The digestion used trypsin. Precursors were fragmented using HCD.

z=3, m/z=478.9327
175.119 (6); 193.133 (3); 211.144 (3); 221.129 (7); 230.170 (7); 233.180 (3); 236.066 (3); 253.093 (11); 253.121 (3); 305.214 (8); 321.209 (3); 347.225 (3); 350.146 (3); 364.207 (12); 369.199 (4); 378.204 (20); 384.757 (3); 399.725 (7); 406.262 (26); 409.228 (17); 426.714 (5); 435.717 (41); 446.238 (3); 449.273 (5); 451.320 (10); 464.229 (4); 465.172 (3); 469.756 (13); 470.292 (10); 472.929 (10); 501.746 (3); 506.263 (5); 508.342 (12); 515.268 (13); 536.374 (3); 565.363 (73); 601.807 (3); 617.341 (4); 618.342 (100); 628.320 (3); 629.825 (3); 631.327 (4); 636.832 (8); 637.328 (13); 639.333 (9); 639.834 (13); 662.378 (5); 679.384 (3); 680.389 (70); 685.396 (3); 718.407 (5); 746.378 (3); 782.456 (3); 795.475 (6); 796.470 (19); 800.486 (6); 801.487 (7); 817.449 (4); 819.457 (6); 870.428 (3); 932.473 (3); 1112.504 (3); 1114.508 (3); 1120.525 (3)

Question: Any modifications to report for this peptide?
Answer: Yes, list a TMTpro tag on the N-terminus, deamidation on N3 and a TMTpro tag on K8.

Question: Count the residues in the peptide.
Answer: Number of residues: 8.

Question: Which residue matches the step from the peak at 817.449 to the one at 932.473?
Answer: Here the gap is 115.024, a match for asparagine (N) with deamidation with its residue mass of 115.027.

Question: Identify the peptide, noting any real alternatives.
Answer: [+304.2071]-TPN[+0.9840]HDGGK[+304.2071], confident, 99%

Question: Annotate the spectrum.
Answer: 451.320 (y1), 508.342 (y2), 565.363 (y3), 680.389 (y4), 817.449 (y5), 409.228 (y5²⁺), 932.473 (y6), 515.268 (y7²⁺), 406.262 (b1), 618.342 (b3), 378.204 (b4²⁺), 870.428 (b5), 435.717 (b5²⁺), 464.229 (b6²⁺), 662.378 (y4-H2O), 506.263 (y7-H2O²⁺), 369.199 (b4-H2O²⁺), 426.714 (b5-H2O²⁺), 472.929 (precursor-H2O³⁺), 253.093 (internal N[+0.9840]H), 350.146 (internal PN[+0.9840]H), 465.172 (internal PN[+0.9840]HD), 305.214 (tag ion)

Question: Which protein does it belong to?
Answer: Neural cell adhesion molecule 1 (Ncam1, P13595), residues 788 to 795.